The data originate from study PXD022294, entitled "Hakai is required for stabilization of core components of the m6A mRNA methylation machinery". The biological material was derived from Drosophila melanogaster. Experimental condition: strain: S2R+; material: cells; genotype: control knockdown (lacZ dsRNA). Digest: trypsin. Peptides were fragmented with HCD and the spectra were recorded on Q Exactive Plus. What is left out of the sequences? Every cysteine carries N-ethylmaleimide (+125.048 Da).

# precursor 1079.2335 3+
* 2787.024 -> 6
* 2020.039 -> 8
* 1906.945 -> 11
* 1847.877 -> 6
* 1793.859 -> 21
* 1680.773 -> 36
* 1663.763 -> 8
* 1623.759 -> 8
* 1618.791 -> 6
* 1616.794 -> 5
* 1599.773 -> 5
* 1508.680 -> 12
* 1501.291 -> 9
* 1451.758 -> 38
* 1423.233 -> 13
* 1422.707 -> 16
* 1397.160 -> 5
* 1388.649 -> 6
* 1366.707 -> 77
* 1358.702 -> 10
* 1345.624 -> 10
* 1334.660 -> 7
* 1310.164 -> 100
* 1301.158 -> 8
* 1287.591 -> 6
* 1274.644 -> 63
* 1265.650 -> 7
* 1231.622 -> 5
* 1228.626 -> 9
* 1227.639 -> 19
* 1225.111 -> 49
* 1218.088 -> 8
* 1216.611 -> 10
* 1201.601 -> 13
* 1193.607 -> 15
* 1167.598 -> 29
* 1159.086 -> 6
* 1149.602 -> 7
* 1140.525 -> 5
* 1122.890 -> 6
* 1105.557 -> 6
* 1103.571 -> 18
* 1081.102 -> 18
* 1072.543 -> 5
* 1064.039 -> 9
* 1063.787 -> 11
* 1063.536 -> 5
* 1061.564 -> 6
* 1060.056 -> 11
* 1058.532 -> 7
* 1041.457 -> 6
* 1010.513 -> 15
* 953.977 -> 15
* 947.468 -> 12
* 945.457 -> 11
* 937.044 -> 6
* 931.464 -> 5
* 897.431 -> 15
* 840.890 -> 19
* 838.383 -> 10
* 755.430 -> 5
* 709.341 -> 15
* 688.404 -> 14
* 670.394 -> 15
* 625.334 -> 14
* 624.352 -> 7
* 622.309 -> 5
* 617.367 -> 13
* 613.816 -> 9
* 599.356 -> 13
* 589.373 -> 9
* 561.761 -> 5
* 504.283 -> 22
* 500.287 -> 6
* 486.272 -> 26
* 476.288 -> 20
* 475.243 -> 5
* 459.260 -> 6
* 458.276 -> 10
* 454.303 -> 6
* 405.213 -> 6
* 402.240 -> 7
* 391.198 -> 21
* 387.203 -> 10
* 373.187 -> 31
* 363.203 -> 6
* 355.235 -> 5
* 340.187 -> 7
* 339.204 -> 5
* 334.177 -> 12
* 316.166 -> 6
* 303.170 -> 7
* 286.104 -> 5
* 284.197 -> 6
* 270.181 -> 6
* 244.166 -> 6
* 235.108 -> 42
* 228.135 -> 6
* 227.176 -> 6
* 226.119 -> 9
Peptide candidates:
  SFVGLLAVDQSVLLLGSNNDLNKESFNWR, near certain, 99%
Modified residues: none
Theoretical neutral mass: 3234.6673 Da
Bonds covered: 20 of 28
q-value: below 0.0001
Peak identities: 227.176 (internal LL); 228.135 (internal LN); 235.108 (b2); 270.181 (internal VGL); 284.197 (internal GLL); 316.166 (b3-H2O); 334.177 (b3); 355.235 (internal GLLA); 363.203 (a4); 373.187 (b4-H2O); 391.198 (b4); 475.243 (y3); 476.288 (a5); 486.272 (b5-H2O); 504.283 (b5); 589.373 (a6); 599.356 (b6-H2O); 617.367 (b6); 622.309 (y4); 670.394 (b7-H2O); 688.404 (b7); 709.341 (y5); 838.383 (y6); 840.890 (y14^2); 897.431 (y15^2); 945.457 (y16-NH3^2); 953.977 (y16^2); 1010.513 (y17^2); 1060.056 (y18^2); 1103.571 (y19^2); 1159.086 (y20-NH3^2); 1167.598 (y20^2); 1193.607 (y9); 1225.111 (y21^2); 1265.650 (y22-H2O^2); 1274.644 (y22^2); 1301.158 (y23-H2O^2); 1310.164 (y23^2); 1366.707 (y24^2); 1451.758 (y26^2); 1501.291 (y27^2); 1623.759 (y13); 1680.773 (y14); 1793.859 (y15); 1906.945 (y16); 2020.039 (y17)